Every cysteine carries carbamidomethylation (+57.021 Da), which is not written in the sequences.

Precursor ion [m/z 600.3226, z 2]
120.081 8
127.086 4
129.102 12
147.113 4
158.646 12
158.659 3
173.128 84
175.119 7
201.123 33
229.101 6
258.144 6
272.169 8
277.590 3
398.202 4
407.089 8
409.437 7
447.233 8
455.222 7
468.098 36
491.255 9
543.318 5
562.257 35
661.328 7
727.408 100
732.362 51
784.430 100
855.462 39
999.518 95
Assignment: SLGSAGPSGTLPR (very strong)
Modified residues: none; Intensity explained: 71%
Identified fragments: 173.128: a(2); 175.119: y(1); 201.123: b(2); 258.144: b(3); 272.169: y(2); 398.202: b(5)-H2O; 455.222: b(6)-H2O; 491.255: y(11)-H2O^2+; 543.318: y(5); 727.408: y(7); 784.430: y(8); 855.462: y(9); 999.518: y(11)

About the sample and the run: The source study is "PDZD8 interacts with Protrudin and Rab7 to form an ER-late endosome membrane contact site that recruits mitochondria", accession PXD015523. In terms of species, the sample is from Homo sapiens. Recorded for this sample: strain: HCT116; material: cells; treatment: DSP crosslinking; extract: immunoprecipitation, on-bead tryptic digest. For digestion, trypsin was used. Acquisition instrument: Q Exactive Plus. Fragment peaks have been charge-reduced to 1+ wherever their charge could be determined.